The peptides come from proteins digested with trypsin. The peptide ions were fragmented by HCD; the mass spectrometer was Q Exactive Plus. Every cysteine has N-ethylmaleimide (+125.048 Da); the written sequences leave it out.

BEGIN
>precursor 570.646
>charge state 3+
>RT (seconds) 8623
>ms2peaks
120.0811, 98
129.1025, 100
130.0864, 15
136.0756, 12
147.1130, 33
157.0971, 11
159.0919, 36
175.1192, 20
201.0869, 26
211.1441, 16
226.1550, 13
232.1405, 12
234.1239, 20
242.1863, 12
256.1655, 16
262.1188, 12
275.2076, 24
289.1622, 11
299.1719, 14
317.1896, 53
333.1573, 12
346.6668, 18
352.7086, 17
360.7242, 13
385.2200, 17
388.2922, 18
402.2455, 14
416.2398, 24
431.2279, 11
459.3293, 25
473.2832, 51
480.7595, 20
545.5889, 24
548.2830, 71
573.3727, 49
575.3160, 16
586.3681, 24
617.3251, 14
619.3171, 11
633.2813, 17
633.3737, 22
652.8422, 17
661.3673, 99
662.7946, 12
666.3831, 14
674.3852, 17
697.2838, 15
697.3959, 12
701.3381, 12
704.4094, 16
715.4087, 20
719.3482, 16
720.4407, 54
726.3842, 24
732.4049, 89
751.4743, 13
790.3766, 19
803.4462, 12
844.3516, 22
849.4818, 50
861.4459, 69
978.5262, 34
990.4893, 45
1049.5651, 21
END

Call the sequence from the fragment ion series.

The 3+ precursor at m/z 570.646 corresponds to a neutral mass of 1708.916 Da.

y series, reading in from the C-terminus, initial value water plus a proton (19.018):
y1 147.1130: +128.0952 = K
y2 275.2076: +128.0946 = K
y3 388.2922: +113.0846 = L/I
y4 459.3293: +71.0371 = A
y5 573.3727: +114.0434 = N
y6 720.4407: +147.0680 = F
y7 849.4818: +129.0411 = E
y8 978.5262: +129.0444 = possibly E
y9 1049.5651: +71.0389 = A
Step from the last y ion to MH+: 660.36 = residues not identified by this step

b series, N-terminal end first, starting from the mass of a proton (1.007):
b? 385.2200: +384.2127 = residues not identified by this step
b? 548.2830: +163.0630 = Y
b? 661.3673: +113.0843 = L/I
b? 732.4049: +71.0376 = A
b? 861.4459: +129.0410 = possibly E
b? 990.4893: +129.0434 = E

Combined: [384.2127]YLA[129.0410]EFNALKK. These steps give only the mass of each gap. L = Leu or Ile.

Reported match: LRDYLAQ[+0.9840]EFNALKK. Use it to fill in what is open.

LRD accounts for the 384.2127 gap (calc. 384.212).
Q[+0.9840] accounts for the 129.0410 gap (calc. 129.043).
The peptide's calculated mass is 1708.915 Da.

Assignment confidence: 0.99
Annotated peaks: y1 = 147.11 | y2 = 275.21 | y3 = 388.29 | y4 = 459.33 | y5 = 573.37 | y6 = 720.44 | y6^2+ = 360.72 | y7 = 849.48 | y8 = 978.53 | y9 = 1049.57 | b3 = 385.22 | b4 = 548.28 | b5 = 661.37 | b6 = 732.40 | b7 = 861.45 | b7^2+ = 431.23 | b8 = 990.49 | y1-H2O = 129.10 | y1-NH3 = 130.09 | y7-H2O^2+ = 416.24 | y8-H2O^2+ = 480.76 | a5 = 633.37 | a6 = 704.41 | int(AQ[+0.9840]) = 201.09 | int(FN-CO) = 234.12 | int(LK) = 242.19 | int(FN) = 262.12 | int(NAL) = 299.17 | int(FNA) = 333.16 | Imm-F = 120.08 | Imm-Y = 136.08